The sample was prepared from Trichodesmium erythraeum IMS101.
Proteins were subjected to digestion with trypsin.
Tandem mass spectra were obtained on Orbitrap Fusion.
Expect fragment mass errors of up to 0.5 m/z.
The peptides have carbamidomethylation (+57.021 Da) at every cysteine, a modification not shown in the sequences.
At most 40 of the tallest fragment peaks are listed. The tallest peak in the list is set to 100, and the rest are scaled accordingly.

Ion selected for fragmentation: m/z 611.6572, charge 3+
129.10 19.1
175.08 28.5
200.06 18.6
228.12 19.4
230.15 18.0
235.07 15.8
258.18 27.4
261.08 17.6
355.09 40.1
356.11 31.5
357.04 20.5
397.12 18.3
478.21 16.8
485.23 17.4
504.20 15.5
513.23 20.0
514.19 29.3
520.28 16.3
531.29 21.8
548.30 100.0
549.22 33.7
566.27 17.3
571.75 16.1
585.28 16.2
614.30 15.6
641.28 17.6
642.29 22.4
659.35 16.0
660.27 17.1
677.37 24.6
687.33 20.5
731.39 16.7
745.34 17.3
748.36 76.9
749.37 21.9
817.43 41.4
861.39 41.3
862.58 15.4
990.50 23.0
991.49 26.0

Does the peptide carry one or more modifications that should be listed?
None.

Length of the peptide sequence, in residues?
Residue count: 16.

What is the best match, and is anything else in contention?
VQTAIAMQELAEPYIR
Chance of being right: 0.99

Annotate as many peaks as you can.
175.08 (y_1), 200.06 (a_2), 228.12 (b_2), 513.23 (b_5), 531.29 (y_4-17), 548.30 (y_4), 549.22 (y_4+i), 566.27 (b_6-18), 659.35 (y_5-18), 660.27 (y_5-17), 677.37 (y_5), 687.33 (a_7), 731.39 (y_6-17), 748.36 (y_6), 749.37 (y_6+i), 861.39 (y_7), 862.58 (y_7+i), 990.50 (y_8)

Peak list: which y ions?
y1, y4, y5, y6, y7 and y8.